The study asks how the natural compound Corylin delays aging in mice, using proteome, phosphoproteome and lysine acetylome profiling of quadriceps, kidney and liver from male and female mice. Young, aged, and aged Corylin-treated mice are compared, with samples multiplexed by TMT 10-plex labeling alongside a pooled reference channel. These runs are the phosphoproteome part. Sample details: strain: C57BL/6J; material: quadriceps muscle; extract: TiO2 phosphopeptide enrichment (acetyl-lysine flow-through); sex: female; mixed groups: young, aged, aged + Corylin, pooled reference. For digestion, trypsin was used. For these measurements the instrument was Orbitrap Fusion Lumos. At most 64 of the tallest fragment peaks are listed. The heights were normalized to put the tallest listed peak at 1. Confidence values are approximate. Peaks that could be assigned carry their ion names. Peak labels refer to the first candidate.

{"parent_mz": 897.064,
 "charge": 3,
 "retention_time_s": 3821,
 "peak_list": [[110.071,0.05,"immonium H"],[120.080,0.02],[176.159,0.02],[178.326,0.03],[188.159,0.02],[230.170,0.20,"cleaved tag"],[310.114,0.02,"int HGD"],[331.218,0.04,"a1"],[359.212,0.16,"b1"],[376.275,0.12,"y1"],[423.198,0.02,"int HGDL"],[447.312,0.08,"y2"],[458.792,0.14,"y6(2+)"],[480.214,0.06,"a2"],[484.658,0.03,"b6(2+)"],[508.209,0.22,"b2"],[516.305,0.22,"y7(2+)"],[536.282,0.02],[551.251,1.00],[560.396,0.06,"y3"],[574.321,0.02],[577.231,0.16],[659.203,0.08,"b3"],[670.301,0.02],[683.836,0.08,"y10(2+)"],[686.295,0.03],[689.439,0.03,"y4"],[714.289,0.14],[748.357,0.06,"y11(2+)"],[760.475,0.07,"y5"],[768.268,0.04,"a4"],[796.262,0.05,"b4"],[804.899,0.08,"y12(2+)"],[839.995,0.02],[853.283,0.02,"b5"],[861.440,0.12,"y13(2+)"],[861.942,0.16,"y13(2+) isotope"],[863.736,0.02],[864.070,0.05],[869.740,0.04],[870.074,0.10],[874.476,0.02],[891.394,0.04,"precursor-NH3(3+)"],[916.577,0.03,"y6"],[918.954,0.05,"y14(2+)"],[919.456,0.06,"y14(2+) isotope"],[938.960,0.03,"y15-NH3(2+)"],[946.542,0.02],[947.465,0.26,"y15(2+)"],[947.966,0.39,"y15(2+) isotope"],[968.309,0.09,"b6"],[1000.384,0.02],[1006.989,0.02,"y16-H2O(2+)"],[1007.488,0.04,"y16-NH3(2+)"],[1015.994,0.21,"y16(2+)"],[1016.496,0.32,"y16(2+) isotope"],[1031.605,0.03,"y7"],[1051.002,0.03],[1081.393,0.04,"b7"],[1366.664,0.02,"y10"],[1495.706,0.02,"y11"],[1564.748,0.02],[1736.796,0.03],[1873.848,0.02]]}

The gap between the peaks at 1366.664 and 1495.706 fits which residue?
Spacing 129.042 -> glutamate (E), residue mass 129.043.

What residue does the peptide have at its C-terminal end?
Lysine (K)

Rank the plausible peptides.
(tmt)-EC(mmts)C(triox)HGDLLEC(mmts)ADDRAELAK(tmt)
Posterior probability: 90%
Other possibilities: none close